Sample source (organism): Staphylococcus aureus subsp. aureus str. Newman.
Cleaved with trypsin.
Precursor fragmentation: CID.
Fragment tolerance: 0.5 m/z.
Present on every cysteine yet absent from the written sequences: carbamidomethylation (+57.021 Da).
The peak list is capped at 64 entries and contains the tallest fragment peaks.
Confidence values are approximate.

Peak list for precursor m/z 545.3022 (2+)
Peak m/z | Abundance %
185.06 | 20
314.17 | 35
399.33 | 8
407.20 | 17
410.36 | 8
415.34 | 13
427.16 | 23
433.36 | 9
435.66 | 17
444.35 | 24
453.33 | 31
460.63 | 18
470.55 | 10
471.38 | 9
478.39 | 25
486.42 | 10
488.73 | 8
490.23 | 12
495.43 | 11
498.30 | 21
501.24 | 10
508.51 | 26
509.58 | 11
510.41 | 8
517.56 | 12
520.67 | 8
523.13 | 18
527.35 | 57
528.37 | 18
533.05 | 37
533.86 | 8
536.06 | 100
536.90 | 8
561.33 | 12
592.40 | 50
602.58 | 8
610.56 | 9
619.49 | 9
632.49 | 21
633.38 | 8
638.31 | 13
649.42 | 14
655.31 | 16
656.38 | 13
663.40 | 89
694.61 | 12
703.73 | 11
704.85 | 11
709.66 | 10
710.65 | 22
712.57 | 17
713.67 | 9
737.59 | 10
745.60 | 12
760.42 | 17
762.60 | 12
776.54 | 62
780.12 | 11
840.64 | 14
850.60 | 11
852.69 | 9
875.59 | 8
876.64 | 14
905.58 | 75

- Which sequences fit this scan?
  * AIEIANAM(ox)LK (confident)

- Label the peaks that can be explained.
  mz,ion
407.20,y3
478.39,y4
592.40,y5
663.40,y6
776.54,y7
905.58,y8
453.33,y8²⁺
185.06,b2
314.17,b3
427.16,b4
498.30,b5
399.33,a4
536.06,precursor-H2O²⁺

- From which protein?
  DUF2188 domain-containing protein (NWMN_2406, A0A0H3KIU5), residues 47 to 56.

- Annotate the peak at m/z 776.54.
  Ion y7 is the peak at m/z 776.54: the last 7 residues (IANAMLK), charge 1+.